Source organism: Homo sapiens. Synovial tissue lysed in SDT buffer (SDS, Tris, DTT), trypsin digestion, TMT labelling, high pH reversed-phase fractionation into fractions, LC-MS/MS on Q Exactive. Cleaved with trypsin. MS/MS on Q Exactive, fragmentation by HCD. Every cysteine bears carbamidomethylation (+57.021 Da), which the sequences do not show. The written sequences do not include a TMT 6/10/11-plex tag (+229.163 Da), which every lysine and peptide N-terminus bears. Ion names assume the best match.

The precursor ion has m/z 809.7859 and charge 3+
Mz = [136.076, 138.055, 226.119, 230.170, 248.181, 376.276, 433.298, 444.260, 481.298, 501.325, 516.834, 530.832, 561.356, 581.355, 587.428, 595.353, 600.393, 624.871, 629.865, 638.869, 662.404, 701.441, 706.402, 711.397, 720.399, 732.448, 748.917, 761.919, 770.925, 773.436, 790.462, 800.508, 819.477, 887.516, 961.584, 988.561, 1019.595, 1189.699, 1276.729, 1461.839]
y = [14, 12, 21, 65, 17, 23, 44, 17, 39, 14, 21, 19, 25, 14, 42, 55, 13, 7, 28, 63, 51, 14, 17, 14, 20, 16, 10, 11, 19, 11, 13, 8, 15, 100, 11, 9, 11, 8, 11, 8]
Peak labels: 376.276 = y1 +K | 433.298 = y2 +G | 561.356 = y3 +Q | 662.404 = y4 +T | 790.462 = y5 +Q | 887.516 = y6 +P | 444.260 = y6++ | 988.561 = y7 +T | 587.428 = b1 +K | 961.584 = b4 +PYN | 481.298 = b4++ | 530.832 = b5++ +V | 1189.699 = b6 +E | 595.353 = b6++ | 1276.729 = b7 +S | 638.869 = b7++ | 720.399 = b8++ +Y | 770.925 = b9++ +T | 773.436 = y5-NH3 | 629.865 = b7-H2O++ | 711.397 = b8-H2O++ | 761.919 = b9-H2O++ | 226.119 = int PQ | 136.076 = imm(Y) | 230.170 = whole tag
Interpretation: KPYNVESYTPQTQGK
Confidence in the match: very strong
Formula: C101[13C]12H178N23[15N]3O32
Monoisotopic mass: 2426.3414 Da
Intensity explained: 79%
Neutral mass: 2426.336 Da
Residues the ladder does not order: P2-N4